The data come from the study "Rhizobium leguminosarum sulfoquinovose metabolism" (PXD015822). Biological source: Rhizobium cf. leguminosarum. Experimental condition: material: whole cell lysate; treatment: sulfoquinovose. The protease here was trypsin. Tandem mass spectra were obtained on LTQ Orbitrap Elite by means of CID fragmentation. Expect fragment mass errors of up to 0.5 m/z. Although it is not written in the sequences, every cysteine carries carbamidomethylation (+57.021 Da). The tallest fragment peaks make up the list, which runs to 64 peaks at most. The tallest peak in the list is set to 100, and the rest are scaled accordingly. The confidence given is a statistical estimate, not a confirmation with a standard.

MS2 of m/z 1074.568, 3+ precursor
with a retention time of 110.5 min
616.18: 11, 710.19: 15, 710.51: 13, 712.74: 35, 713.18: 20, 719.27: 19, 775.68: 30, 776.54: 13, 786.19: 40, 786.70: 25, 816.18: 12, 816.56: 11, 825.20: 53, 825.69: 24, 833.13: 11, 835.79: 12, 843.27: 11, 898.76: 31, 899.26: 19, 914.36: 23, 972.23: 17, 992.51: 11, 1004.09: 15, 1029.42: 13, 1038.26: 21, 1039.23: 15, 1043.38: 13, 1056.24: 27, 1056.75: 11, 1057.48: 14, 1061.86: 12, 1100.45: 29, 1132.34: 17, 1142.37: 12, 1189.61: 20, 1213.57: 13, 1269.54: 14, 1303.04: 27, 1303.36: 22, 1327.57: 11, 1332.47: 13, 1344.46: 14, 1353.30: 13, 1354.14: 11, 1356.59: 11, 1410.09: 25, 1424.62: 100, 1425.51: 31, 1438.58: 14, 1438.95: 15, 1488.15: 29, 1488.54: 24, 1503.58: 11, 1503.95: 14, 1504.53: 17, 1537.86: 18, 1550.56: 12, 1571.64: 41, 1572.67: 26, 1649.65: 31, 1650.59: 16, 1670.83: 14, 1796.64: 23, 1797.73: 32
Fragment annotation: 616.18 (y6), 712.74 (y14^2), 719.27 (b13^2), 775.68 (b14^2), 786.19 (y15^2), 825.20 (b15^2), 835.79 (y16^2), 843.27 (y8), 898.76 (b16^2), 914.36 (y9), 1100.45 (y11), 1189.61 (b22^2), 1213.57 (y12), 1303.04 (b24^2), 1327.57 (y13), 1344.46 (b25-18^2), 1410.09 (b26^2), 1424.62 (y14), 1425.51 (y14 isotope), 1488.15 (b28^2), 1537.86 (b29^2), 1550.56 (b14), 1571.64 (y15), 1572.67 (y15 isotope), 1649.65 (b15), 1650.59 (b15 isotope), 1670.83 (y16), 1796.64 (b16)
What it could be:
1. VMPDTTLHDEANLLVFPNLDAANITLGVVK with an M+1 precursor | probable
Modified residues: none | Formula: C144H234N36O45S | Calculated monoisotopic mass: 3219.6850 Da | Cleavages seen: 13 of 29 | Observed mass: 3220.682 Da (M+1 peak)